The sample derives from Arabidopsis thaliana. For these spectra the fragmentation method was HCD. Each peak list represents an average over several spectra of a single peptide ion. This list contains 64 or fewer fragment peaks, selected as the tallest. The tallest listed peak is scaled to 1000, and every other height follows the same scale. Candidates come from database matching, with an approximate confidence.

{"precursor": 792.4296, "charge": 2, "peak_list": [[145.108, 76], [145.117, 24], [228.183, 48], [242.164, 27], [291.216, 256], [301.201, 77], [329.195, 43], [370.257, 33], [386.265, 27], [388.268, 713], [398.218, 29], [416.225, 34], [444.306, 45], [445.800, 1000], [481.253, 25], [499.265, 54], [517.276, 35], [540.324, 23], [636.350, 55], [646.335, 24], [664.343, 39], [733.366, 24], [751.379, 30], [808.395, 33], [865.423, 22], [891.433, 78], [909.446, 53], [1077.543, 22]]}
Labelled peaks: 291.216 y1, 388.268 y2, 242.164 b1, 329.195 b2, 416.225 b3, 517.276 b4, 664.343 b5, 751.379 b6, 808.395 b7, 909.446 b8, 370.257 y2-H2O, 398.218 b3-H2O, 499.265 b4-H2O, 646.335 b5-H2O, 733.366 b6-H2O, 891.433 b8-H2O, 1077.543 b10-H2O, 301.201 a2, 636.350 a5, 145.108 intact tag
Peptide: [+144.1021]-PSSTFSGTVSTPK[+144.1021], 99%
PTMs: an iTRAQ 4-plex tag on the N-terminus and an iTRAQ 4-plex tag on K13; Cleavages seen: 10 of 12; Protein: Outer envelope pore protein 16-1, chloroplastic (OEP161, Q9ZV24); Protein's organism: Arabidopsis thaliana